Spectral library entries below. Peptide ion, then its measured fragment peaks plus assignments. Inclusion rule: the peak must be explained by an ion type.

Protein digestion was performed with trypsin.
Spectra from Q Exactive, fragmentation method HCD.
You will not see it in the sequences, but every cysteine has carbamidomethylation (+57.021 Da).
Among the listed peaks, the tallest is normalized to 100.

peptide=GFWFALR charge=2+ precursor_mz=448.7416
m=86.097;h=26[Imm-L/I] m=112.087;h=3[Imm-R-NH3] m=120.081;h=99[Imm-F]
m=157.133;h=2[internal AL-CO] m=158.092;h=6[y1-NH3] m=159.091;h=100[Imm-W]
m=175.119;h=33[y1] m=177.102;h=79[a2] m=185.128;h=3[internal AL]
m=187.086;h=6[b2-H2O] m=205.097;h=8[b2] m=219.112;h=3[internal FA]
m=271.176;h=5[y2-NH3] m=288.202;h=7[y2] m=306.159;h=8[internal FW-CO]
m=334.154;h=4[internal FW] m=338.183;h=22[y5-NH3(2+)] m=342.213;h=4[y3-NH3]
m=359.239;h=20[y3] m=405.191;h=2[internal WFA] m=489.282;h=2[y4-NH3]
m=506.307;h=50[y4] m=692.386;h=29[y5]
Confidence: 99%